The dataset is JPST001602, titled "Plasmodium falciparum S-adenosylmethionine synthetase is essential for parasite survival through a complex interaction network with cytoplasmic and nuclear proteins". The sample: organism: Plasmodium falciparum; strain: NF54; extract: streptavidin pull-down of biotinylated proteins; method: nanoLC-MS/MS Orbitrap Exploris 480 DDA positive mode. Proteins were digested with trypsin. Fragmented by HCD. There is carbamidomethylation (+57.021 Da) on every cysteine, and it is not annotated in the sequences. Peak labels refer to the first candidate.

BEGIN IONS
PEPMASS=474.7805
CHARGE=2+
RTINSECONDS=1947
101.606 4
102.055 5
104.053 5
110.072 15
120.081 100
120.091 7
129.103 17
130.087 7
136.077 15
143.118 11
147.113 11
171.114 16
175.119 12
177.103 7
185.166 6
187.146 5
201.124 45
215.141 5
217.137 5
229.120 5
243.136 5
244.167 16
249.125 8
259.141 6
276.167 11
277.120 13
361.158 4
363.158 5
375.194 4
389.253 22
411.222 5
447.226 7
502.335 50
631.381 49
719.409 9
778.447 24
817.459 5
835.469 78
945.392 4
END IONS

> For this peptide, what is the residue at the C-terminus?
Residue: arginine (R).

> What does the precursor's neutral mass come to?
Multiplying (m/z − 1.00728) by 2 gives a neutral mass of 947.546 Da.

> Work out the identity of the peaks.
175.119 y1 +R | 276.167 y2 +T | 389.253 y3 +I | 502.335 y4 +I | 631.381 y5 +E | 778.447 y6 +F | 835.469 y7 +G | 171.114 b2 +LG | 447.226 b4 +FE | 259.141 y2-17 | 817.459 y7-18 | 143.118 a2 | 187.146 IT-28 internal | 215.141 IT internal | 243.136 EI internal | 249.125 FE-28 internal | 277.120 FE internal | 102.055 Imm-E | 120.081 Imm-F

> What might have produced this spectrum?
LGFEIITR (confidence 0.99)

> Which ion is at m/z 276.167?
m/z 276.167 represents y2, namely the last 2 residues (TR), charge 1+.